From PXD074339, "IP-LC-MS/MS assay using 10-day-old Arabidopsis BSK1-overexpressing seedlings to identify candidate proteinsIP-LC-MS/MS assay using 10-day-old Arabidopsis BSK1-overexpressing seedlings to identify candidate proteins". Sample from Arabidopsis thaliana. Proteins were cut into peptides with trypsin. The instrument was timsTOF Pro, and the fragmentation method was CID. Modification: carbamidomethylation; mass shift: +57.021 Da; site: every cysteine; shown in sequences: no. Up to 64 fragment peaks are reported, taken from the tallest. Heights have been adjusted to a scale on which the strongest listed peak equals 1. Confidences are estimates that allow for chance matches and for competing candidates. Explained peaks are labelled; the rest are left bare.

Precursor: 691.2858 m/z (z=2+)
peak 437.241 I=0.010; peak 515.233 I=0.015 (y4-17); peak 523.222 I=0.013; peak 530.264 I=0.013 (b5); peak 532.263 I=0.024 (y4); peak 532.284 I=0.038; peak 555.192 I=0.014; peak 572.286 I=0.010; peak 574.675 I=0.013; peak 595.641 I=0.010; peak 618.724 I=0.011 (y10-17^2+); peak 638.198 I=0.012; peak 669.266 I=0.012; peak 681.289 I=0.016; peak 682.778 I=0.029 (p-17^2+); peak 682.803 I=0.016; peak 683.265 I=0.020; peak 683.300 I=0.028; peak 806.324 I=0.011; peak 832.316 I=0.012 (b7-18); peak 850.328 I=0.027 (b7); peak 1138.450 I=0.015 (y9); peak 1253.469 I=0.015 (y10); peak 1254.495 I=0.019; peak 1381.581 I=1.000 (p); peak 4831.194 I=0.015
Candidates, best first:
- KDGTQCCPQCK, probability 0.90
PTMs: only the fixed ones | Molecular formula: C52H88N18O20S3 | Calculated mass: 1380.5584 Da | Backbone bonds with an ion: 4 of 10 | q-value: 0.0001 | Residues whose order the peaks leave open: G3-Q5, P8-K11